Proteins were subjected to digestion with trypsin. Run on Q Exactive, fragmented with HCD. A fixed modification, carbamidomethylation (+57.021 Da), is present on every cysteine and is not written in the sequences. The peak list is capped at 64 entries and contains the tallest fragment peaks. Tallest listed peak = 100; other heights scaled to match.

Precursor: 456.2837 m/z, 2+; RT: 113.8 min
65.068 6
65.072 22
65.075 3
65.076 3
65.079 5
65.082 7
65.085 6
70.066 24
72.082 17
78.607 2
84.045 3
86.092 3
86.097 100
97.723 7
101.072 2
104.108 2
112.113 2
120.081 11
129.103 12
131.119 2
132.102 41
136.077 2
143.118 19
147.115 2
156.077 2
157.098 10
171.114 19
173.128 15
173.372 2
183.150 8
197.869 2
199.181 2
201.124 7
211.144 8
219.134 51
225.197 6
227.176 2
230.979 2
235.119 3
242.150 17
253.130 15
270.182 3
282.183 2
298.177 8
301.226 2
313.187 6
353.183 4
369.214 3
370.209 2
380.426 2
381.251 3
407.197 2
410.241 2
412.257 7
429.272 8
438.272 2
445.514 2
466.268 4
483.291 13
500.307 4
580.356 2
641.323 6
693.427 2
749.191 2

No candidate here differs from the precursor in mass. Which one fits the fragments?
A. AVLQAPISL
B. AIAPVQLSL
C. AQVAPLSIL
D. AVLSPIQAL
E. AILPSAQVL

Selected: A, AVLQAPISL.

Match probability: 99%
Marked peaks:
y1: 132.10
y2: 219.13
y4: 429.27
y5: 500.31
b2: 171.11
b4: 412.26
b5: 483.29
b6: 580.36
b7: 693.43
y2-H2O: 201.12
b5-NH3: 466.27
a2: 143.12
internal PI-CO: 183.15
internal PI: 211.14
internal LQ: 242.15
internal API: 282.18
internal PIS: 298.18
internal LQA: 313.19
internal APIS: 369.21
internal LQAP: 410.24
Imm-P: 70.07
Imm-V: 72.08
Imm-Q-NH3: 84.05
Imm-L/I: 86.10
Imm-Q: 101.07